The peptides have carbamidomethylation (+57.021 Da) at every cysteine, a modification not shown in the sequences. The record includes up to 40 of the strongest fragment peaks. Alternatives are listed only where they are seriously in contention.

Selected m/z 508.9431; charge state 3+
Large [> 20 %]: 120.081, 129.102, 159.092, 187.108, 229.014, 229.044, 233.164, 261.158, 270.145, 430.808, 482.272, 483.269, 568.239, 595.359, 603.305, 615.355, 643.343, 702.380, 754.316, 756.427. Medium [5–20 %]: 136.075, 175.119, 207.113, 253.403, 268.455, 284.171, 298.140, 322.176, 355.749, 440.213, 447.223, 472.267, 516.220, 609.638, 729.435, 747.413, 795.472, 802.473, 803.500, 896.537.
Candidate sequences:
1) LCNQITSLLPTHK | good
Modified residues: only the fixed ones; Chemical formula: C66H113N19O20S; Theoretical neutral mass: 1523.8130 Da; Precursor error: -3.6 ppm; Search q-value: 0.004; Protein: Sacsin (SACS, Q9NZJ4); Protein's organism: Homo sapiens; Precursor neutral mass: 1523.807 Da; Residues whose order the peaks leave open: L1-Q4, S7-L8, P10-T11, H12-K13
Marked peaks: 284.171 [y2], 482.272 [y4], 595.359 [y5], 795.472 [y7], 896.537 [y8], 516.220 [b4], 129.102 [y1-H2O]

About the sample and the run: The sample originates from Homo sapiens. Conditions of this sample: material: frontal cortex; clinical group: Alzheimer's disease. Protease used: trypsin. Setup: Orbitrap Eclipse, HCD.